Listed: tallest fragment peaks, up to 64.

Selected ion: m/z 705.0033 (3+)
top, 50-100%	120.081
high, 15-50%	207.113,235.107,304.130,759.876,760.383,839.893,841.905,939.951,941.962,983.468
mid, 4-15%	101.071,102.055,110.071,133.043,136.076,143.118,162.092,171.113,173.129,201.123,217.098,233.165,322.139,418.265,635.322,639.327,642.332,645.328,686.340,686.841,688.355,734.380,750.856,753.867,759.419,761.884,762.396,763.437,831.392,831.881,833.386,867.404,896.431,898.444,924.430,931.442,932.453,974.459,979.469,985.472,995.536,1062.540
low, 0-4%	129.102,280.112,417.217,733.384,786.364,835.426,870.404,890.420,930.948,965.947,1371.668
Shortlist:
- FSSLC[Carbamidomethyl]FFNDHVGFHGTIK [99%]
Modifications: carbamidomethylation on C5 | Molecular formula: C98H137N25O26S | Theoretical neutral mass: 2111.9887 Da | Precursor mass error: -0.3 ppm | Explained intensity: 60% | Bonds covered: 9 of 17 | From protein: Pseudouridylate synthase PUS7L (PUS7L, Q9H0K6) | Position in protein: 11-28 | Protein's organism: Homo sapiens | Neutral mass: 2111.988 Da
Identified fragments: 110.071 H immonium | 120.081 F immonium | 129.102 y1-H2O | 133.043 C(cam) immonium | 201.123 y4-NH3^2 | 207.113 a2 | 217.098 b2-H2O | 235.107 b2 | 304.130 b3-H2O | 322.139 b3 | 417.217 b4-H2O | 418.265 y4 | 686.340 y12^2 | 686.841 y12^2 M+1 | 759.419 y7 | 759.876 y13^2 | 760.383 y13^2 M+1 | 839.893 y14^2 | 896.431 y15^2 | 930.948 y16-H2O^2 | 931.442 y16-NH3^2 | 939.951 y16^2 | 974.459 y17-H2O^2 | 983.468 y17^2 | 995.536 y9 | 1371.668 y12

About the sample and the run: In terms of species, the sample is from Homo sapiens. Sample conditions: strain: Jurkat; extract: K-GG peptide immunoprecipitation; method: SILAC triple labelling (light/medium/heavy), basic reversed-phase fractionation; fraction: basic reversed-phase fraction 8. Protein cleavage by trypsin. Fragmentation | HCD.